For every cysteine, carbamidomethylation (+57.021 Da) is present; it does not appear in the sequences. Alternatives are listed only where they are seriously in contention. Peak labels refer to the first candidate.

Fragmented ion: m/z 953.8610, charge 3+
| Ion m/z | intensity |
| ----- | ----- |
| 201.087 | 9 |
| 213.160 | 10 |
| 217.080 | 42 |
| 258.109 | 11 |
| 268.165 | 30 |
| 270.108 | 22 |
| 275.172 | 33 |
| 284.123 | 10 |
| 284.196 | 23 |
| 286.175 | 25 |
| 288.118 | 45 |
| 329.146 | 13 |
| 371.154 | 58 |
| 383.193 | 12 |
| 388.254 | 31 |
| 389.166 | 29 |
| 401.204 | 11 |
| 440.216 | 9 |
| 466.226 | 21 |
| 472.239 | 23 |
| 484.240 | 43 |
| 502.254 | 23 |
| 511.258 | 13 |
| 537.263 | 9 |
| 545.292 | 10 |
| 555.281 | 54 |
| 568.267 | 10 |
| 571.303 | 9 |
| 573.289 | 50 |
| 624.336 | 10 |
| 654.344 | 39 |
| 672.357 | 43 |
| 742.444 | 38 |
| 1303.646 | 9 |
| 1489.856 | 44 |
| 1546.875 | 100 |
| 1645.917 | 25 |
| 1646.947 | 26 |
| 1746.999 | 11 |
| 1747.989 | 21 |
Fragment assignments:
- 275.172: y_3
- 388.254: y_4
- 742.444: y_8
- 1489.856: y_14
- 1546.875: y_15
- 1645.917: y_16
- 1746.999: y_17
- 217.080: b_2
- 288.118: b_3
- 389.166: b_4
- 502.254: b_5
- 573.289: b_6
- 672.357: b_7
- 286.175: y_6-NH3^2
- 270.108: b_3-H2O
- 371.154: b_4-H2O
- 484.240: b_5-H2O
- 555.281: b_6-H2O
- 654.344: b_7-H2O
- 545.292: a_6
- 201.087: internal-AE
- 213.160: internal-VI
- 258.109: internal-GAE
- 284.196: internal-LAV
- 329.146: internal-GAEA
- 401.204: internal-DATL
- 1747.989: y_17 13C
Sequences that fit:
- TDATLAVIGAEATVGPFSFLRPGTVLGAK, 0.90
Modifications: none
Precursor mass error: +2.4 ppm
Share of listed intensity explained: 82%
Cleavages seen: 13 of 28
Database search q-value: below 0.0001
Source protein: Bifunctional protein GlmU (glmU, A0AAD3ZY69)
Protein positions: 319-347
Measured neutral mass: 2858.561 Da
Stretches of unproven order: T1-D2, I8-A12, P16-R21, P22-V25, G27-K29

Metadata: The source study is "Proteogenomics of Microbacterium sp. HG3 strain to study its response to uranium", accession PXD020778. In terms of species, the sample is from Microbacterium sp. Sample conditions: strain: HG3. The protease here was trypsin. Mass spectrometer: Q Exactive HF.